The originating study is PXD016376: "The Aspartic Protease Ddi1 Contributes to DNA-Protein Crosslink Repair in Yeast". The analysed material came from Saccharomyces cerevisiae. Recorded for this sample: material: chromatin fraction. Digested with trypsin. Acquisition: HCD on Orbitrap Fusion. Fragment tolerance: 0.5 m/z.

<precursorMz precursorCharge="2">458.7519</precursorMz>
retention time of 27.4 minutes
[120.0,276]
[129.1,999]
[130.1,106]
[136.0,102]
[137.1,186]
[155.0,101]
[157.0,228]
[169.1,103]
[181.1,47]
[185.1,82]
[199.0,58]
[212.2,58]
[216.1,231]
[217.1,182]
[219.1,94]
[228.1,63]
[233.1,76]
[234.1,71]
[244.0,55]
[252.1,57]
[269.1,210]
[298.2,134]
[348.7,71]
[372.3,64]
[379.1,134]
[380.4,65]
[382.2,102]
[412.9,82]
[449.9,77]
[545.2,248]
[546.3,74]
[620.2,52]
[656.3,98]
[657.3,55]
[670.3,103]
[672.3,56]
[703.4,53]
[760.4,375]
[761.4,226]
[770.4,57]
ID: GVSQYLNK(+8.01) (prob. 99%)
Modified residues: a heavy SILAC label on K8
Precursor mass error: -1.4 ppm
Share of listed intensity explained: 63%
Bond coverage: 6 of 7
Peak labels: 129.1 is a2, 136.0 is immonium Y, 137.1 is y1-18, 155.0 is y1, 157.0 is b2, 216.1 is a3, 244.0 is b3, 252.1 is y2-17, 269.1 is y2, 382.2 is y3, 449.9 is parent-18^2, 545.2 is y4, 546.3 is y4 isotope, 620.2 is a6, 656.3 is y5-17, 657.3 is y5-17 isotope, 760.4 is y6, 761.4 is y6 isotope